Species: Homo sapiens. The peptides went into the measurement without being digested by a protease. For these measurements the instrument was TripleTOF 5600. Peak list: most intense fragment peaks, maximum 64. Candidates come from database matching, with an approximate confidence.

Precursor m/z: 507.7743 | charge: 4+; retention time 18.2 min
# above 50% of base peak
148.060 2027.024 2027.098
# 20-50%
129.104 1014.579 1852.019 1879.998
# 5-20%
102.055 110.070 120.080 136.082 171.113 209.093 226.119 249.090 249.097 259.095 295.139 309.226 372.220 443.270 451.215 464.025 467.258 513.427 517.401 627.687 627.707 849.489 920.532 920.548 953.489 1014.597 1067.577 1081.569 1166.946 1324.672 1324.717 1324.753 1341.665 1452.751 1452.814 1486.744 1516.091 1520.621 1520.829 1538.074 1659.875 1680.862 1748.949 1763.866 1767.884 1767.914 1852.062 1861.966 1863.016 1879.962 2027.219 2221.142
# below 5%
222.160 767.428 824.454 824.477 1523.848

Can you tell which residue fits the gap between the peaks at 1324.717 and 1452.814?
A difference of 128.097 is observed; it matches lysine (K), residue mass 128.095.

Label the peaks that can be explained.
[(148.060, "y1"), (1486.744, "y12"), (372.220, "b3"), (443.270, "b4"), (920.532, "b8"), (1324.717, "b11"), (1452.814, "b12"), (1767.914, "b15"), (627.687, "b16 3+"), (226.119, "b2-H2O"), (767.428, "b13-H2O 2+"), (1863.016, "b16-H2O"), (102.055, "imm(E)"), (110.070, "imm(H)"), (120.080, "imm(F)")]

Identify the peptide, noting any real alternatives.
DKKAVIQHFQEKVESLE - 0.99

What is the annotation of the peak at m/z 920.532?
At m/z 920.532: b8, corresponding to the first 8 residues (DKKAVIQH), charge 1+.

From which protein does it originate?
Amyloid-beta precursor protein (APP, P05067), residues 427 to 443.

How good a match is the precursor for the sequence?
The calculated m/z is 507.7745, so the error is -0.3 ppm.